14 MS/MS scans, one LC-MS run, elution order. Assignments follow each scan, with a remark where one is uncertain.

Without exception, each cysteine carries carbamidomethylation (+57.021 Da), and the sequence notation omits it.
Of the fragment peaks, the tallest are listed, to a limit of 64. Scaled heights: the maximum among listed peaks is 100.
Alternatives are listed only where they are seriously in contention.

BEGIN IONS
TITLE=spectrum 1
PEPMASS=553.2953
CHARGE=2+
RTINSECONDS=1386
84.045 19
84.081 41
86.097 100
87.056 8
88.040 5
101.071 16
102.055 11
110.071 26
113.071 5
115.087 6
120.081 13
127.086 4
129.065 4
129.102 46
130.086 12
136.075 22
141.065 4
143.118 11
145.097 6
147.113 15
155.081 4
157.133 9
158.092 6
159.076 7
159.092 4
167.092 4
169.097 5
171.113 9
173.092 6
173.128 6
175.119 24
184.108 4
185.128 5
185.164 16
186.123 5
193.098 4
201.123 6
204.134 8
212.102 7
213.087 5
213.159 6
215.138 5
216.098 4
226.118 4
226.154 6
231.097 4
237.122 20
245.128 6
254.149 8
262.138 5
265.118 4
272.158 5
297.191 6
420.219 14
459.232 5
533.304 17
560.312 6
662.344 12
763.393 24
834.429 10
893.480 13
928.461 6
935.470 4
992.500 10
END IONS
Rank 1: LGTATELSSAR (prob. 99%)
Ion assignments: 84.045 = Imm-E-H2O, 86.097 = Imm-L/I, 102.055 = Imm-E, 143.118 = a2, 158.092 = y1-NH3, 171.113 = b2, 175.119 = y1, 254.149 = b3-H2O, 272.158 = b3, 420.219 = y4, 533.304 = y5, 662.344 = y6, 763.393 = y7, 834.429 = y8, 935.470 = y9, 992.500 = y10

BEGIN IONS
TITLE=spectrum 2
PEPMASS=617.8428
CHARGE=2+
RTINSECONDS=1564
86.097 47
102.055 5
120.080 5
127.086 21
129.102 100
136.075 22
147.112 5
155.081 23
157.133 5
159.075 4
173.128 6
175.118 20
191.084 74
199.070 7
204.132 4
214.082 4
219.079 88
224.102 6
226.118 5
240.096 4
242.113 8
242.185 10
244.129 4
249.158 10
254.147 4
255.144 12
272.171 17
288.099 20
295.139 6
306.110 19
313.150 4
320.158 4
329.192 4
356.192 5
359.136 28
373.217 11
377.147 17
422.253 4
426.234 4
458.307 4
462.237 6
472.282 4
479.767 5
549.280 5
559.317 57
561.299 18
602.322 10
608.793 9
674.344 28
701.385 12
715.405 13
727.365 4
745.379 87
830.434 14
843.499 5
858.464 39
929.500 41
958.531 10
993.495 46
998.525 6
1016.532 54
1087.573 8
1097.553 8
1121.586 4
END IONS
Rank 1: IYDKLQEVAR (prob. 90%)
Ion assignments: 86.097 = Imm-L/I, 102.055 = Imm-E, 136.075 = Imm-Y, 175.118 = y1, 249.158 = a2, 422.253 = y7(2+), 479.767 = y8(2+), 561.299 = y9(2+), 602.322 = y5, 715.405 = y6, 843.499 = y7, 958.531 = y8, 1121.586 = y9
Likely interfering peptide: M(ox)ASAIADSVTPR, 2+, precursor 617.81. Ions: 219.079 = b2, 272.171 = y2, 306.110 = b3, 373.217 = y3, 377.147 = b4, 472.282 = y4, 559.317 = y5, 674.344 = y6, 745.379 = y7, 858.464 = y8, 929.500 = y9, 1016.532 = y10, 1087.573 = y11

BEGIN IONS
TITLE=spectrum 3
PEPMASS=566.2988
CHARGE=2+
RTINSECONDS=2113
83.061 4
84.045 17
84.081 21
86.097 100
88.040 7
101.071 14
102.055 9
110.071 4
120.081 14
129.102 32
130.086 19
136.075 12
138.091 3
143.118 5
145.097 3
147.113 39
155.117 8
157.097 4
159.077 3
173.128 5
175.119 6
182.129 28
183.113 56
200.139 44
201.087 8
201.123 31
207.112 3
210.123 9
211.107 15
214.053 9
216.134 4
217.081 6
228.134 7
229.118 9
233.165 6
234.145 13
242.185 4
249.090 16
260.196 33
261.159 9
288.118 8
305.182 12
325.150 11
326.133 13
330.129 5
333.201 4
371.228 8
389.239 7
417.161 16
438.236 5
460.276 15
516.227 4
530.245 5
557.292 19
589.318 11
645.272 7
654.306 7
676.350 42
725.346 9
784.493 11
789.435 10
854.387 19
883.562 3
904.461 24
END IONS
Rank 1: QVDLSEAEIK (prob. 99%)
Ion assignments: 84.045 = Imm-E-H2O, 84.081 = Imm-K-NH3, 86.097 = Imm-L/I, 88.040 = Imm-D, 101.071 = a1, 102.055 = Imm-E, 129.102 = y1-H2O, 130.086 = y1-NH3, 147.113 = y1, 173.128 = int LS-CO, 183.113 = int LS-H2O, 200.139 = a2, 201.087 = int EA, 201.123 = int LS, 210.123 = b2-H2O, 211.107 = b2-NH3, 217.081 = int SE, 228.134 = b2, 229.118 = int DL, 242.185 = y2-H2O, 260.196 = y2, 288.118 = int SEA, 325.150 = b3-H2O, 326.133 = b3-NH3, 330.129 = int EAE, 371.228 = y3-H2O, 389.239 = y3, 417.161 = int SEAE, 438.236 = b4-H2O, 460.276 = y4, 557.292 = precursor-H2O(2+), 589.318 = y5, 654.306 = b6-H2O, 676.350 = y6, 725.346 = b7-H2O, 789.435 = y7, 854.387 = b8-H2O, 904.461 = y8

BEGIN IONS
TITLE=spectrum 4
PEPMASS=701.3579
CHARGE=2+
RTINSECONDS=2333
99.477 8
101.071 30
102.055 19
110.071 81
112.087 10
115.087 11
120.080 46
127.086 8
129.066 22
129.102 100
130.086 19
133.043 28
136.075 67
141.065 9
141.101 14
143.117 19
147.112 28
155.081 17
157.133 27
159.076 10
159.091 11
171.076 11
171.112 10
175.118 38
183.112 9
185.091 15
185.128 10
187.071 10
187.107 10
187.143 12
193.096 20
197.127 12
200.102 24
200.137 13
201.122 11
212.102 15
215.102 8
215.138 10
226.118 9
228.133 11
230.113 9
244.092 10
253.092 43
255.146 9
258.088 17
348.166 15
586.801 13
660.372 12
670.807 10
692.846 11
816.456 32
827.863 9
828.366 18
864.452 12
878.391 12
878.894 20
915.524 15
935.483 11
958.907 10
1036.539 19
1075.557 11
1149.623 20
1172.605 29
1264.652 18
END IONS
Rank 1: QTPCVGVSVGIER (prob. 90%)
Ion assignments: 101.071 = a1, 102.055 = Imm-E, 112.087 = Imm-R-NH3, 133.043 = Imm-C(cam), 175.118 = y1, 212.102 = b2-H2O, 230.113 = b2, 586.801 = y11(2+), 660.372 = y6, 692.846 = precursor-NH3(2+), 816.456 = y8, 915.524 = y9, 1075.557 = y10, 1172.605 = y11

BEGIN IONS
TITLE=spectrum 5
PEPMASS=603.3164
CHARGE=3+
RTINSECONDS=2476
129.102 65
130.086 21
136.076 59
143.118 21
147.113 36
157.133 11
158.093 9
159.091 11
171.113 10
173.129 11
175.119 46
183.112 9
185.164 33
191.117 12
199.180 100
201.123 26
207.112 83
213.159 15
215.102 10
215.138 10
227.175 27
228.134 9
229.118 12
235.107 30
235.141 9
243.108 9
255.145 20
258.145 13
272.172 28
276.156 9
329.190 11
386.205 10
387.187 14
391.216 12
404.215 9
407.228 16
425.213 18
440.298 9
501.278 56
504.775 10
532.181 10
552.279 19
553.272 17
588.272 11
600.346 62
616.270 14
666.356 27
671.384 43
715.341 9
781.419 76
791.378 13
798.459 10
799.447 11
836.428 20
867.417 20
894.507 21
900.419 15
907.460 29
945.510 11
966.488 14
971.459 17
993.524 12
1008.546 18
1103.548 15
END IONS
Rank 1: LIVDTYHVNSYVQEK (prob. 45%); alternatively LLVDTYHVNSYVQEK (prob. 45%)
Ion assignments (top candidate): 129.102 = y1-H2O, 130.086 = y1-NH3, 136.076 = Imm-Y, 147.113 = y1, 199.180 = a2, 227.175 = b2, 258.145 = y2-H2O, 276.156 = y2, 386.205 = y3-H2O, 387.187 = y3-NH3, 404.215 = y3, 425.213 = y7-H2O(2+), 552.279 = y9(2+), 666.356 = y5, 791.378 = y13(2+), 867.417 = y7, 966.488 = y8, 1103.548 = y9
Likely interfering peptide: LGLRPEDINQAVTQPR, 3+, precursor 603.00. Ions: 171.113 = b2, 175.119 = y1, 272.172 = y2, 440.298 = b4, 501.278 = y4, 600.346 = y5, 671.384 = y6, 781.419 = b7, 799.447 = y7, 894.507 = b8, 1008.546 = b9

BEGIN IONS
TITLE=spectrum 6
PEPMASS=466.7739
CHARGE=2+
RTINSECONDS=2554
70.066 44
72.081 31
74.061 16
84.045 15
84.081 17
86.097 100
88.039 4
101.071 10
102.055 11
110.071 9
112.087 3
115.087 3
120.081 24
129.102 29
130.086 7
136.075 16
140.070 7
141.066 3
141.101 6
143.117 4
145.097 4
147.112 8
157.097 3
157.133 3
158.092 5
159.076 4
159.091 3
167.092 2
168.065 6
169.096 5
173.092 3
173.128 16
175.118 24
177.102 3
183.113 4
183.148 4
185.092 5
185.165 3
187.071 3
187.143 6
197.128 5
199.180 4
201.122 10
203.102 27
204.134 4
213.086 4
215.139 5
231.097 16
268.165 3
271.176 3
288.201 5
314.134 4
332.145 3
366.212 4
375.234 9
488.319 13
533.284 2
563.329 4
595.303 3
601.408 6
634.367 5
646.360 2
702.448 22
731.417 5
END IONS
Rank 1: TETLLSLR (prob. 99%)
Ion assignments: 74.061 = a1, 84.045 = Imm-E-H2O, 86.097 = Imm-L/I, 102.055 = Imm-E, 112.087 = Imm-R-NH3, 158.092 = y1-NH3, 175.118 = y1, 203.102 = a2, 213.086 = b2-H2O, 231.097 = b2, 271.176 = y2-NH3, 288.201 = y2, 314.134 = b3-H2O, 332.145 = b3, 375.234 = y3, 488.319 = y4, 601.408 = y5, 702.448 = y6

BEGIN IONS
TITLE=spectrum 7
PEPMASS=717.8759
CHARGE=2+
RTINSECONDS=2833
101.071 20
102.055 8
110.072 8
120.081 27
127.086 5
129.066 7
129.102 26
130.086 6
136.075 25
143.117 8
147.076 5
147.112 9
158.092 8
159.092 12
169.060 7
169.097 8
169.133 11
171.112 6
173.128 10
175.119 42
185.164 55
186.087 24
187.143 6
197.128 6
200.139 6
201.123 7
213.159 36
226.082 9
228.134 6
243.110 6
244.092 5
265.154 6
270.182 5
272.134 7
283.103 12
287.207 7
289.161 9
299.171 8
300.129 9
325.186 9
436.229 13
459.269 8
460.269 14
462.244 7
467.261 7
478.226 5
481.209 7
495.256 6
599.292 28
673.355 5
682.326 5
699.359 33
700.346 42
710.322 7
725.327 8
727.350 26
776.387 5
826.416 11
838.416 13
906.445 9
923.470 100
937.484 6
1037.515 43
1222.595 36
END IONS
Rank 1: VLGQNPVQYFNR (prob. 99%)
Ion assignments: 101.071 = Imm-Q, 120.081 = Imm-F, 136.075 = Imm-Y, 143.117 = int LG-CO, 158.092 = y1-NH3, 169.133 = int PV-CO, 171.112 = int LG, 175.119 = y1, 185.164 = a2, 186.087 = int GQ, 197.128 = int PV, 200.139 = int VQ-CO, 213.159 = b2, 228.134 = int VQ, 243.110 = int QN, 270.182 = b3, 272.134 = y2-NH3, 289.161 = y2, 299.171 = int LGQ, 300.129 = int GQN, 325.186 = int PVQ, 436.229 = y3, 462.244 = y7(2+), 495.256 = b5-NH3, 599.292 = y4, 710.322 = y5-NH3, 727.350 = y5, 826.416 = y6, 906.445 = y7-NH3, 923.470 = y7, 1037.515 = y8, 1222.595 = y10

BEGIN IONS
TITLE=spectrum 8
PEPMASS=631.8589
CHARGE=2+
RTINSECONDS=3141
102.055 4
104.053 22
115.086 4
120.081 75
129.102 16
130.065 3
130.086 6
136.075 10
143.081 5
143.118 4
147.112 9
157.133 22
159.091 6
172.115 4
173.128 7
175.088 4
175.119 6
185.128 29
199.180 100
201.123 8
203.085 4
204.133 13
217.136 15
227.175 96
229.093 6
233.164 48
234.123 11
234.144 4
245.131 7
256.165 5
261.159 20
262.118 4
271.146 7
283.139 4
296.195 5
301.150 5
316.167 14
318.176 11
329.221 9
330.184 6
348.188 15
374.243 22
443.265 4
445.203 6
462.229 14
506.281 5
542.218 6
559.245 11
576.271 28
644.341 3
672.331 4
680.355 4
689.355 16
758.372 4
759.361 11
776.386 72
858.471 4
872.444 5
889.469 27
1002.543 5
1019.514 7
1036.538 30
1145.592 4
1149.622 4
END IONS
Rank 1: ILFISINNNSK (prob. 99%)
Ion assignments: 120.081 = Imm-F, 129.102 = y1-H2O, 130.086 = y1-NH3, 147.112 = y1, 173.128 = int IS-CO, 199.180 = a2, 201.123 = int IS, 227.175 = b2, 229.093 = int NN, 233.164 = int LF-CO, 234.144 = y2, 261.159 = int LF, 348.188 = y3, 374.243 = b3, 445.203 = y4-NH3, 462.229 = y4, 559.245 = y5-NH3, 576.271 = y5, 672.331 = y6-NH3, 689.355 = y6, 758.372 = y7-H2O, 759.361 = y7-NH3, 776.386 = y7, 872.444 = y8-NH3, 889.469 = y8, 1019.514 = y9-NH3, 1036.538 = y9, 1149.622 = y10

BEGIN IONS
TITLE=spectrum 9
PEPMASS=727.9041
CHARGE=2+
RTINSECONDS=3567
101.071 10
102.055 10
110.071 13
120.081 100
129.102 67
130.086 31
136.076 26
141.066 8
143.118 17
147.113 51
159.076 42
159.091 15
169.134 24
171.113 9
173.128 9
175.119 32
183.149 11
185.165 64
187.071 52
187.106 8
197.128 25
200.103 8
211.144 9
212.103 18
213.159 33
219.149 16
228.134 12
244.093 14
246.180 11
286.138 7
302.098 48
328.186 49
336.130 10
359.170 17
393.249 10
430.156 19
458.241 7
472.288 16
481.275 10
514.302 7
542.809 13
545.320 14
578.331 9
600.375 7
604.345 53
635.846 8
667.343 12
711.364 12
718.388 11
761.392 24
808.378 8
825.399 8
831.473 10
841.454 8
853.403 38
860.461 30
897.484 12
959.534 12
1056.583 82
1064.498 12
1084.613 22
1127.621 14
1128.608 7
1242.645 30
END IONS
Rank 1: LVDAPVVSEAWIR (prob. 99%)
Ion assignments: 102.055 = Imm-E, 159.091 = Imm-W, 175.119 = y1, 185.165 = a2, 213.159 = b2, 286.138 = int VDA, 328.186 = b3, 545.320 = y4, 761.392 = y6, 860.461 = y7, 959.534 = y8, 1056.583 = y9, 1127.621 = y10, 1242.645 = y11

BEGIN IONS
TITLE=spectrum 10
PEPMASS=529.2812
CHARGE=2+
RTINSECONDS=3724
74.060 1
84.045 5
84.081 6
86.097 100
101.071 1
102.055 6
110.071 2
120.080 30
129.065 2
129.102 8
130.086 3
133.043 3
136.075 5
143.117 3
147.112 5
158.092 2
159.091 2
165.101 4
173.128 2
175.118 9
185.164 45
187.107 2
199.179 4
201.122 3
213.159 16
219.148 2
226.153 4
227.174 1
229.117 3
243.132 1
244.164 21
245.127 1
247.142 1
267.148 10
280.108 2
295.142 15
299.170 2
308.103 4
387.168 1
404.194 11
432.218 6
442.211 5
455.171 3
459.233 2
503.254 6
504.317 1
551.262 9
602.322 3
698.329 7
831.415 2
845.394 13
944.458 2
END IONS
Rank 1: IVFFFCPK (prob. 99%)
Ion assignments: 84.081 = Imm-K-NH3, 86.097 = Imm-L/I, 120.080 = Imm-F, 129.102 = y1-H2O, 130.086 = y1-NH3, 133.043 = Imm-C(cam), 147.112 = y1, 185.164 = a2, 213.159 = b2, 219.148 = int VF-CO, 226.153 = y2-H2O, 244.164 = y2, 247.142 = int VF, 267.148 = int FF-CO, 280.108 = int FC-CO, 295.142 = int FF, 308.103 = int FC, 387.168 = y3-NH3, 404.194 = y3, 442.211 = int FFF, 455.171 = int FFC, 551.262 = y4, 698.329 = y5, 845.394 = y6, 944.458 = y7

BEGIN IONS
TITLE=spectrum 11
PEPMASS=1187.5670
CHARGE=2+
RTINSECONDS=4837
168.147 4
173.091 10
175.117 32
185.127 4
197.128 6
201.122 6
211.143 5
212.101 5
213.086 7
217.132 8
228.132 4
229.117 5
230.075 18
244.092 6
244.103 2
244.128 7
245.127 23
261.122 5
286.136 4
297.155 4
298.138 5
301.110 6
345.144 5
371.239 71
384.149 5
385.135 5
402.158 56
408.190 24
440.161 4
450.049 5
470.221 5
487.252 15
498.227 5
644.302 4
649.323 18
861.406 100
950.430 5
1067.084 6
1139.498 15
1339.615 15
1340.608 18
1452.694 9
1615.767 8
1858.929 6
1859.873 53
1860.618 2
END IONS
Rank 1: TANDIPFYISLYDPDYDPVR (prob. 99%)
Ion assignments: 173.091 = b2, 175.117 = y1, 197.128 = int PV, 201.122 = int IS, 211.143 = int IP, 213.086 = int DP, 217.132 = int PF-CO, 229.117 = int DI, 230.075 = int ND, 245.127 = int PF, 371.239 = y3, 384.149 = b4-H2O, 385.135 = b4-NH3, 402.158 = b4, 408.190 = int PFY, 649.323 = y5, 861.406 = y7, 1139.498 = y9, 1339.615 = y11, 1340.608 = y11+i, 1452.694 = y12, 1615.767 = y13, 1859.873 = y15

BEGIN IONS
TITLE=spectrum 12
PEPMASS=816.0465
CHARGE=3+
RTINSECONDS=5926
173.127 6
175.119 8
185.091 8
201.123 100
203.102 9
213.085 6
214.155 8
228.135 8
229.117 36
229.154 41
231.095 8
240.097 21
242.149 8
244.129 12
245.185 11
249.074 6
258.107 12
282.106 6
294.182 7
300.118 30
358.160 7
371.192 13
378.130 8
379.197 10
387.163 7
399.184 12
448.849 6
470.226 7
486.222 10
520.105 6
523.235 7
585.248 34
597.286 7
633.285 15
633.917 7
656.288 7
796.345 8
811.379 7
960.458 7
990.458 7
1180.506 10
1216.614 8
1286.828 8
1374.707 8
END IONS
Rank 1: DIEQFYTTEITEM(ox)PSDVADLL (prob. 90%)
Ion assignments: 201.123 = a2, 229.117 = b2, 245.185 = y2, 282.106 = int PSD-H2O, 300.118 = int PSD, 358.160 = b3, 371.192 = int IEQ, 378.130 = int TEM(ox), 399.184 = int PSDV, 470.226 = int PSDVA, 486.222 = b4, 585.248 = int PSDVAD, 633.285 = b5, 796.345 = b6

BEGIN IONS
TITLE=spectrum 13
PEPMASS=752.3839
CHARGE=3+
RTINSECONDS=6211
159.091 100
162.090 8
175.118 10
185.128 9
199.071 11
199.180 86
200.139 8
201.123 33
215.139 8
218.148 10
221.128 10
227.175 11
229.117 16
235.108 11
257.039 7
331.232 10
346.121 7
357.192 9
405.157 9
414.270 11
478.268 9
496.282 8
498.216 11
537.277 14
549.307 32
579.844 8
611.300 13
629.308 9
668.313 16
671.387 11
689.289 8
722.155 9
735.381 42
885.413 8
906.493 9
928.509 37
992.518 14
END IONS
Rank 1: LISEEGLWSTFSGLWAM(ox)LAK (prob. 90%)
Ion assignments: 159.091 = Imm-W, 185.128 = int LA, 199.180 = a2, 200.139 = y2-H2O, 201.123 = y2-NH3, 218.148 = y2, 227.175 = b2, 235.108 = int FS, 331.232 = y3, 346.121 = int SEE, 357.192 = int GLW, 405.157 = int WAM(ox), 414.270 = y4-CH4SO, 478.268 = y4, 549.307 = y5, 611.300 = b6-H2O, 629.308 = b6, 671.387 = y6-CH4SO, 735.381 = y6, 992.518 = y9

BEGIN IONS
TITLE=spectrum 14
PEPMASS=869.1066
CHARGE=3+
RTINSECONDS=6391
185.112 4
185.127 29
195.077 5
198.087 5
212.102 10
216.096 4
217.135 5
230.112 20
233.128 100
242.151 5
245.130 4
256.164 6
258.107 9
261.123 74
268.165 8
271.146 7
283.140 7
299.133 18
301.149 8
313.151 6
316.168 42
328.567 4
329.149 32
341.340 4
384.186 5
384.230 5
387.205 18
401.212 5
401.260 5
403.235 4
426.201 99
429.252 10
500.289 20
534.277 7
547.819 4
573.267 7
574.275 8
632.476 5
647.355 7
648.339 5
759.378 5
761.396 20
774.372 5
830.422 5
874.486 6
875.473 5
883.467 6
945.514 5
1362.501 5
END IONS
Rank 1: LAMLAFGGIATQTALGEATQSFPYF (prob. 90%)
Ion assignments: 185.127 = b2, 198.087 = int QS-H2O, 212.102 = int TQ-H2O, 216.096 = int QS, 217.135 = int ML-CO, 230.112 = int TQ, 233.128 = int PY-CO, 242.151 = int GIA, 245.130 = int ML, 258.107 = int GEA, 261.123 = int PY, 283.140 = int ATQ-H2O, 301.149 = int ATQ, 316.168 = b3, 329.149 = y2, 387.205 = int AMLA, 401.260 = a4, 426.201 = y3, 429.252 = b4, 500.289 = b5, 573.267 = y4, 647.355 = b6, 761.396 = b8, 874.486 = b9, 945.514 = b10

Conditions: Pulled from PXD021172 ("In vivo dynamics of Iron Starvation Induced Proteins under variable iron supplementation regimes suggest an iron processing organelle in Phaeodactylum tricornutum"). Sampled organism(s): Phaeodactylum tricornutum. Sample conditions: material: cells. The protease used was trypsin. Instrument used: Q Exactive Plus.